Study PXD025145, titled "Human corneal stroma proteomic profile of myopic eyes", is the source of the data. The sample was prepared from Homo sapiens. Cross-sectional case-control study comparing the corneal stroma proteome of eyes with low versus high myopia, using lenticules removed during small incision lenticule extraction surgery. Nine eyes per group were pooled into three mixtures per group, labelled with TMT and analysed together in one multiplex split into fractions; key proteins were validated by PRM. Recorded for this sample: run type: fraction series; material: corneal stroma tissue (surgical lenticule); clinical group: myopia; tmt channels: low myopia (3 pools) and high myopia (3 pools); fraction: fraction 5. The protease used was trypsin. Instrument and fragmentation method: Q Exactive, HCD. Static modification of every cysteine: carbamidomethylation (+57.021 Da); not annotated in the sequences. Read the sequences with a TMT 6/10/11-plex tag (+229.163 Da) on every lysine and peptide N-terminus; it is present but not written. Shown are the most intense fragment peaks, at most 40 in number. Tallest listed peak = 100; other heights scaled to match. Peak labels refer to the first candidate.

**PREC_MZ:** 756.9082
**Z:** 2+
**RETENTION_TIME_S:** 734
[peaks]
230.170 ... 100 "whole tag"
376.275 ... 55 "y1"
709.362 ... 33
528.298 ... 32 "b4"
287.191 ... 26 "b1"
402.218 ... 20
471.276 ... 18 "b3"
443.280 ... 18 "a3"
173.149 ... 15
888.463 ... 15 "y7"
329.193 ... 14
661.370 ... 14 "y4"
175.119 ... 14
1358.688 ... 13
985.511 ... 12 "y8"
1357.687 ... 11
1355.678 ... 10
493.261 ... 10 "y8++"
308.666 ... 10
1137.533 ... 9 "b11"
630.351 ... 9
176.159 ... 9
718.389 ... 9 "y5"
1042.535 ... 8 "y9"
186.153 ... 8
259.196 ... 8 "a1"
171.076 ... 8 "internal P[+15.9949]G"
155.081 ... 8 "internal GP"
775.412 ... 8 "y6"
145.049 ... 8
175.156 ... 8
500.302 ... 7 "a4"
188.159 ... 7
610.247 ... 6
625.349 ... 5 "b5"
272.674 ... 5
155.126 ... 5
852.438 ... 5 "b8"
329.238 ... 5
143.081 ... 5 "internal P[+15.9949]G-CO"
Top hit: GP[+15.9949]AGPP[+15.9949]GGP[+15.9949]GDK (75%)